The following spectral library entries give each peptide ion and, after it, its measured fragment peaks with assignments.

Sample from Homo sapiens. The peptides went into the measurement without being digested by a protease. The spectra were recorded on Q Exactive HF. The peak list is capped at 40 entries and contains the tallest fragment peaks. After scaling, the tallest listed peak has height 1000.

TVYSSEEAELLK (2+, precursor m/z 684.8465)
  96.456 ... 45
  97.423 ... 44
  101.071 ... 66
  112.932 ... 40
  115.049 ... 40
  120.080 ... 76
  129.102 ... 104 "y1-H2O+"
  136.075 ... 465 "immonium Y"
  147.112 ... 60 "y1+"
  167.055 ... 66
  173.128 ... 1000 "a2+"
  201.123 ... 216 "b2+"
  204.841 ... 47
  207.457 ... 45
  215.547 ... 44
  218.418 ... 41
  223.107 ... 80
  225.044 ... 56
  233.091 ... 39
  239.092 ... 58
  284.023 ... 39
  359.025 ... 121
  521.109 ... 42
  611.800 ... 52
  702.408 ... 49 "y6+"
  831.436 ... 73 "y7+"
  918.468 ... 79 "y8+"
  947.762 ... 42
  1005.516 ... 99 "y9+"
  1168.556 ... 114 "y10+"
  1204.963 ... 53
Assignment confidence: very high